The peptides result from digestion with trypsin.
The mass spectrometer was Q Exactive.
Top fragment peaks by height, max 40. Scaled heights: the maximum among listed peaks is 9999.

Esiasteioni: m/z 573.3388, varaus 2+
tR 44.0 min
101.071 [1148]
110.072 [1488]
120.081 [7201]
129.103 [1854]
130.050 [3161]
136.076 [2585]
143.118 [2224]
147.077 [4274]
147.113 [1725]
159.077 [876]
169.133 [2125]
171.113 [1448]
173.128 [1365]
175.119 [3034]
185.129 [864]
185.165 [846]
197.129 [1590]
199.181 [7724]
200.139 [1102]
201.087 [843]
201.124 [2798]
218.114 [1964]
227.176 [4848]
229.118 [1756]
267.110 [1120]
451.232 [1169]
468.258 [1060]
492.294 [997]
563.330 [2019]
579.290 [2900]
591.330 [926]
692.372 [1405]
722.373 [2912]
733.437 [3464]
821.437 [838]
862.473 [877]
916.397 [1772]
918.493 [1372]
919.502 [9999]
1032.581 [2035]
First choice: ILGEGIAFGLR, secure, 99%
PTMs: none | Residues the ladder does not order: G5-I6, F8-L10
Interpreted peaks:
y9+: 919.502
a2+: 199.181
F immonium: 120.081
b2+: 227.176
y7+: 733.437
y1+: 175.119
internal-LG-CO: 143.118
y10+: 1032.581
y5+: 563.330
internal-LG: 171.113
y4+: 492.294
y8+: 862.473
internal-IA: 185.129
Probably mixed in: DIPVMMLTAR (2+, m/z 573.80): b2+ 229.118, y5+ 591.330, y6+ 722.373, y7+ 821.437, y8+ 918.493